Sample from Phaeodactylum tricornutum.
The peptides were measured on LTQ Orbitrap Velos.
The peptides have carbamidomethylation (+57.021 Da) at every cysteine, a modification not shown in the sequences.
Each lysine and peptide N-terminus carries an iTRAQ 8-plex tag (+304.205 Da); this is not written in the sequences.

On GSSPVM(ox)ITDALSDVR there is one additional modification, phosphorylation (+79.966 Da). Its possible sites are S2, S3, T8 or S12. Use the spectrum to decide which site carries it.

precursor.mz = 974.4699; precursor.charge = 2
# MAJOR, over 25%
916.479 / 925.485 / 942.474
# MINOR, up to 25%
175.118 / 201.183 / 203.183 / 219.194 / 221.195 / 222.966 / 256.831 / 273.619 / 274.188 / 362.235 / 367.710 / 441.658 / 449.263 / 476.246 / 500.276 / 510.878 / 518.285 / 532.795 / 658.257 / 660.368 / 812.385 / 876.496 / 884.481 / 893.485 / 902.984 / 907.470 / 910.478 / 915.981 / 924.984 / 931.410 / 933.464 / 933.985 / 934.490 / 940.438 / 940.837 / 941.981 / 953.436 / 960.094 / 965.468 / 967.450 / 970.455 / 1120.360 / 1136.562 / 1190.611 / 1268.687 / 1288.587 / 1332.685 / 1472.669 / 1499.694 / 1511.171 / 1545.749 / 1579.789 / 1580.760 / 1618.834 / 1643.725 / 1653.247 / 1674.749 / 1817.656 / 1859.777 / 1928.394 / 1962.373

The location is S3: GSS(ph)PVM(ox)ITDALSDVR. The ions b2 at 449.263 and y13 at 1499.694 fit S3 and not S2. The fragment evidence, b5 at 812.385, y10 at 1136.562 and y12 at 1332.685, agrees with S3 but not with T8. Supporting ion data: y6 at 660.368, b9 at 1288.587 and y12 at 1332.685. Fit: S3, not S12.

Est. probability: 99%
Labelled peaks: {"925.485": "precursor-H3PO4++", "942.474": "precursor-CH4SO++", "274.188": "y2", "518.285": "b3-H3PO4", "1332.685": "y12", "965.468": "precursor-H2O++", "660.368": "y6", "1268.687": "y12-CH4SO", "1674.749": "b13", "362.235": "b1", "1288.587": "b9", "1136.562": "y10", "175.118": "y1", "812.385": "b5", "1499.694": "y13", "449.263": "b2", "476.246": "y4", "1190.611": "b9-H3PO4"}